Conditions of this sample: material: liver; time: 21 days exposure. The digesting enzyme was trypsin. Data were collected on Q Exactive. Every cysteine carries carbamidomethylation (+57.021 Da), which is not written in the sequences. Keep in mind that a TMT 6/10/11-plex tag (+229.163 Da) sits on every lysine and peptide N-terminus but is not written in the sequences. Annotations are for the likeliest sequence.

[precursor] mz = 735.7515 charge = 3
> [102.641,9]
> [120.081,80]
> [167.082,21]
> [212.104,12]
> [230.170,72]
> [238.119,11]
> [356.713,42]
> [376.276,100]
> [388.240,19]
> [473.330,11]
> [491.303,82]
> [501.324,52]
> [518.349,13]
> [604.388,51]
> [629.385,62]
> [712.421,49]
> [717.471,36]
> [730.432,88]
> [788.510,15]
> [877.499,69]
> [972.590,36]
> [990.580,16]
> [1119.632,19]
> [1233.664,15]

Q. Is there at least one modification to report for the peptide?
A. No, there is none to report.

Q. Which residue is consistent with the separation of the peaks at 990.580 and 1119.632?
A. The interval measures 129.052 and matches glutamate (E), residue mass 129.043.

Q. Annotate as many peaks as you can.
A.
376.276,y1
491.303,y2
604.388,y3
717.471,y4
788.510,y5
972.590,y7
388.240,b2
501.324,b3
629.385,b4
730.432,b5
877.499,b6
990.580,b7
1119.632,b8
1233.664,b9
712.421,b5-H2O
473.330,a3
212.104,internal NP
120.081,imm. F
230.170,tag ion

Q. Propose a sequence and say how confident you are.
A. ASLQTFLENPSALLDK
Conf.: 0.99
Other contenders: none in contention

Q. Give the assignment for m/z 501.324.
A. m/z 501.324 corresponds to b3, i.e. the first 3 residues (ASL), charge 1+.

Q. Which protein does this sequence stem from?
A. Flavin-containing monooxygenase (si:dkey-239i20.2, Q5TZD3), residues 535 to 550 (shared; other genes: 1).

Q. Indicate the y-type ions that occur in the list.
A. y1, y2, y3, y4, y5 and y7.

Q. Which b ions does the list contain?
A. b2, b3, b4, b5, b6, b7, b8 and b9.